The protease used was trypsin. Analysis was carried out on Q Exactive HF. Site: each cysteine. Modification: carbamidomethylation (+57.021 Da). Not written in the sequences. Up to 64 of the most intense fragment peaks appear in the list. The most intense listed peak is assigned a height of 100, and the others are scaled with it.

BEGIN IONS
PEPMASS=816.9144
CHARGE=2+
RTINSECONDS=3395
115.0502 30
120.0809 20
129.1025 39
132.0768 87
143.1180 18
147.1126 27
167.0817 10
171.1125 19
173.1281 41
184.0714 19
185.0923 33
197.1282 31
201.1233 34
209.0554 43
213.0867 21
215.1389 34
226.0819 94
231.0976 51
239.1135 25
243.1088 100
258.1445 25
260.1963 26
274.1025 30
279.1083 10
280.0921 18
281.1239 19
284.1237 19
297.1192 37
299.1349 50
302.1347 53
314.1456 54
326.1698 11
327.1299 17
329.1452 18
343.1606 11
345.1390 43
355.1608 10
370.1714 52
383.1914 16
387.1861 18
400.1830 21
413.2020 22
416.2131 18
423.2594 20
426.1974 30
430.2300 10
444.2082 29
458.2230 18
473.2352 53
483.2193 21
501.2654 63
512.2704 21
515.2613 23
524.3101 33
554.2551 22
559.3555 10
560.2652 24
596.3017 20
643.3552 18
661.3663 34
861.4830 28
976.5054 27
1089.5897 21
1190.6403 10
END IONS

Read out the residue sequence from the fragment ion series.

The precursor is at m/z 816.9144, its charge is 2+, and its neutral mass is 1631.814 Da.

y series from the C-terminal end, starting value H2O + H+ (19.018):
y1 147.1126: +128.0948 = K
y2 260.1963: +113.0837 = L/I
y3 423.2594: +163.0631 = Y
y4 524.3101: +101.0507 = T
y5 661.3663: +137.0562 = H
y7 861.4830: +200.1167 = a gap that fits L/I + S, or T + V (order open)
y8 976.5054: +115.0224 = D
y9 1089.5897: +113.0843 = L/I
y10 1190.6403: +101.0506 = T
Delta (MH+ - last y): 442.18 = an unresolved gap

In the b series, reading runs from the N-terminus and begins at a proton (1.007):
b2 243.1088: +242.1015 = a gap that fits N + Q (order open)
b3 314.1456: +71.0368 = A

b 314.1456 plus y 1190.6403 differs from the neutral mass plus two protons by 129.04 = E

Partial sequence: [242.1015]AETLD[200.1167]HTYLK. Mass does not tell L from I, so L stands for either.

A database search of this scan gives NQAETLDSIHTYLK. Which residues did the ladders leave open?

Gap 242.1015 -> NQ (242.102)
Gap 200.1167 -> SI (200.116)
Its calculated mass is 1631.816 Da, and the precursor gives 1631.814.

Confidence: 99%
Peak assignments:
- y1, 147.11
- y2, 260.20
- y3, 423.26
- y4, 524.31
- y5, 661.37
- y7, 861.48
- y8, 976.51
- y9, 1089.59
- y10, 1190.64
- b2, 243.11
- b3, 314.15
- y1-H2O, 129.10
- y5-H2O, 643.36
- b2-NH3, 226.08
- b3-NH3, 297.12
- AET-H2O internal, 284.12
- AET internal, 302.13
- QAE internal, 329.15
- IHTY internal, 515.26